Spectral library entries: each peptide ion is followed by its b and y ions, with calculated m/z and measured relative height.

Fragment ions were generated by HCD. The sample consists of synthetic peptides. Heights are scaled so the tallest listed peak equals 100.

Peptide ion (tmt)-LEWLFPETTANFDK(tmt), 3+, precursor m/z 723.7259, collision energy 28
319.689 1 y3^2
376.276 20 y1
376.711 2 y4^2
462.753 2 y6^2
472.297 3 b2
491.303 39 y2
513.277 2 y7^2
626.325 27 y9^2
638.371 26 y3
658.376 10 b3
699.859 4 y10^2
752.414 43 y4
771.460 46 b4
823.451 21 y5
918.529 100 b5
924.499 10 y6
1025.547 6 y7
1144.624 10 b7
1154.589 3 y8
1245.672 2 b8
1251.642 8 y9

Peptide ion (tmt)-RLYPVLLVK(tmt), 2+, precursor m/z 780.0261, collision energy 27
376.276 100 y1
386.271 53 b1
475.344 34 y2
499.355 12 b2
542.858 9 b7^2
588.428 15 y3
592.392 17 b8^2
662.419 25 b3
897.633 23 y6
971.624 13 b6
1060.697 14 y7
1084.708 17 b7
1173.781 31 y8
1183.776 46 b8

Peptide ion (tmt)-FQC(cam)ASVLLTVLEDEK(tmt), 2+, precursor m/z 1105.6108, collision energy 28
376.276 39 y1
377.239 17 b1
505.318 100 y2
620.345 28 y3
665.328 15 b3
736.365 25 b4
749.388 23 y4
823.397 13 b5
862.472 34 y5
922.465 35 b6
961.540 12 y6
1035.549 27 b7
1062.588 30 y7
1148.634 18 b8
1175.672 15 y8
1249.681 9 b9
1288.756 24 y9
1474.857 8 y11

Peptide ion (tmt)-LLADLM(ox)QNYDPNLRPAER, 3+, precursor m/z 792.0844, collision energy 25
476.770 100 y8^2
642.402 7 b4
866.925 7 y14^2
1422.714 21 b10

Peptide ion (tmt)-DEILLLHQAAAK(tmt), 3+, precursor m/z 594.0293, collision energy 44
345.197 13 b1
376.276 38 y1
427.756 4 y6^2
447.313 34 y2
474.240 45 b2
518.350 37 y3
532.321 5 b7^2
540.840 5 y8^2
587.324 63 b3
589.387 50 y4
596.350 3 b8^2
631.869 1 b9^2
700.408 100 b4
717.446 18 y5
718.445 5 y11^2
813.492 59 b5
854.505 4 y6
926.576 19 b6

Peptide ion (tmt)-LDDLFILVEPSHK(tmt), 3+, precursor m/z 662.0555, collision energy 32
257.171 16 y2^2
300.687 8 y3^2
343.254 1 b1
349.213 62 y4^2
376.276 17 y1
413.735 7 y5^2
458.281 3 b2
463.269 6 y6^2
513.335 13 y2
519.811 5 y7^2
573.308 8 b3
576.353 1 y8^2
600.367 12 y3
686.392 19 b4
697.419 100 y4
706.429 1 y10^2
826.462 23 y5
833.461 64 b5
925.530 14 y6
946.545 57 b6
1038.615 6 y7
1059.629 28 b7
1158.697 9 b8
1287.740 11 b9

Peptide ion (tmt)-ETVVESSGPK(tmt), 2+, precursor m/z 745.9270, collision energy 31
359.213 59 b1
376.276 9 y1
460.260 46 b2
473.328 41 y2
530.350 44 y3
559.329 64 b3
617.382 35 y4
658.397 82 b4
704.414 87 y5
787.440 73 b5
833.457 67 y6
874.472 28 b6
932.525 100 y7
961.504 16 b7
1018.525 35 b8
1031.593 17 y8
1132.641 51 y9

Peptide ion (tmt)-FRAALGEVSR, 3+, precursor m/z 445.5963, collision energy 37
175.119 47 y1
262.151 12 y2
267.173 27 b2^2
302.692 5 b3^2
330.687 1 y6^2
338.211 7 b4^2
361.219 34 y3
377.239 10 b1
394.753 4 b5^2
423.263 20 b6^2
479.775 4 y9^2
487.785 100 b7^2
490.262 14 y4
537.319 14 b8^2
547.283 99 y5
580.835 19 b9^2
660.367 32 y6
675.414 2 b4
731.405 19 y7
802.442 22 y8
845.519 4 b6
958.543 2 y9
974.562 16 b7

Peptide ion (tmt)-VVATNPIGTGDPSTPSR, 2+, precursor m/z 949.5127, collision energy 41
175.119 10 y1
329.239 45 b1
359.204 11 y3
428.307 30 b2
460.251 3 y4
499.344 22 b3
547.283 1 y5
600.392 10 b4
644.336 100 y6
714.435 16 b5
811.488 2 b6
924.572 1 b7
974.454 2 y10
1184.591 3 y12

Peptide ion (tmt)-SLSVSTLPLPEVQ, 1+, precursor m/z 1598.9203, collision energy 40
147.076 4 y1
246.145 9 y2
317.202 54 b1
430.286 51 b2
472.240 7 y4
517.318 100 b3
616.387 49 b4
703.419 71 b5
804.466 30 b6
917.551 6 b7
1014.603 1 b8

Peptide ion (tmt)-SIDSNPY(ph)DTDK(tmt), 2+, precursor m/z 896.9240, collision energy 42
317.202 70 b1
376.276 97 y1
430.286 23 b2
491.303 13 y2
524.234 3 y6^2
545.313 100 b3
592.350 37 y3
632.345 25 b4
707.377 11 y4
746.388 34 b5
843.441 3 b6
950.407 2 y5
1047.460 14 y6
1161.503 1 y7
1201.498 3 b8
1248.535 3 y8
1417.572 1 b10

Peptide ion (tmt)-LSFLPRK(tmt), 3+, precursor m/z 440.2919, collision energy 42
266.692 1 y2^2
315.218 9 y3^2
343.254 31 b1
371.760 2 y4^2
376.276 56 y1
430.286 100 b2
445.295 3 y5^2
472.300 7 b6^2
488.811 15 y6^2
577.355 71 b3
629.430 5 y3
690.439 21 b4
742.514 2 y4
889.582 1 y5
976.614 4 y6

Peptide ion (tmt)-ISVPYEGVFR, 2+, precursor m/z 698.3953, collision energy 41
175.119 100 y1
304.164 2 y5^2
322.187 8 y2
343.254 57 b1
421.256 2 y3
430.286 63 b2
478.277 43 y4
529.355 59 b3
607.320 4 y5
626.407 2 b4
770.383 3 y6
789.471 10 b5
867.436 29 y7
918.513 6 b6
966.504 6 y8
975.535 14 b7
1053.536 26 y9
1074.603 2 b8